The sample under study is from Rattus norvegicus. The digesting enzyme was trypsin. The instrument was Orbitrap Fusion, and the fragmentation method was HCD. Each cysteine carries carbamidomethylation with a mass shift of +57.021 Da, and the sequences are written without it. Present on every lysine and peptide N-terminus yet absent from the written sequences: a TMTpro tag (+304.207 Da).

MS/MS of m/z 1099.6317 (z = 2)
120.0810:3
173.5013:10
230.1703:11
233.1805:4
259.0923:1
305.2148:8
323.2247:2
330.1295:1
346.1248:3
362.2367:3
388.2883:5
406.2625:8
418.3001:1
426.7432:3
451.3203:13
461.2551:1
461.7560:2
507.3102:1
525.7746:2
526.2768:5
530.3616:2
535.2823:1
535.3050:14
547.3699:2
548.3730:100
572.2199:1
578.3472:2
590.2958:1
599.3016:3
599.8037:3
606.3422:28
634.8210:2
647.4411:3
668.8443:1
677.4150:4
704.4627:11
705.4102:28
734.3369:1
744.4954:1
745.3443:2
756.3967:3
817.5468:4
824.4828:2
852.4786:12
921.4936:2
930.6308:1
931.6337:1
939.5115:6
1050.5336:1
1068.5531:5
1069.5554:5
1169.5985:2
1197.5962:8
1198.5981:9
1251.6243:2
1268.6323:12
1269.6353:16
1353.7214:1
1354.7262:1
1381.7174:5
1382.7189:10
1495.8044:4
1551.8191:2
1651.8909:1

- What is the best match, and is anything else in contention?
  TEAVFSEEALIGVPK, probability 0.99

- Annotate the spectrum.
  120.0810 [imm(F)]; 259.0923 [int. EE]; 305.2148 [cleaved tag]; 330.1295 [int. EEA]; 346.1248 [int. SEE]; 406.2625 [b1]; 451.3203 [y1]; 507.3102 [a2]; 530.3616 [y2-H2O]; 535.3050 [b2]; 548.3730 [y2]; 578.3472 [a3]; 606.3422 [b3]; 647.4411 [y3]; 677.4150 [a4]; 704.4627 [y4]; 705.4102 [b4]; 817.5468 [y5]; 824.4828 [a5]; 852.4786 [b5]; 921.4936 [b6-H2O]; 930.6308 [y6]; 931.6337 [y6 isotope]; 939.5115 [b6]; 1050.5336 [b7-H2O]; 1068.5531 [b7]; 1069.5554 [b7 isotope]; 1169.5985 [a8]; 1197.5962 [b8]; 1198.5981 [b8 isotope]; 1268.6323 [b9]; 1269.6353 [b9 isotope]; 1353.7214 [a10]; 1354.7262 [a10 isotope]; 1381.7174 [b10]; 1551.8191 [b12]

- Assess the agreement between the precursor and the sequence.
  The theoretical value, m/z 1099.6318, yields a relative error of -0.1 ppm.

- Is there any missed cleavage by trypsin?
  The peptide contains none.

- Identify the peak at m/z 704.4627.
  The ion y4 gives the peak at m/z 704.4627; it corresponds to the last 4 residues (GVPK), charge 1+.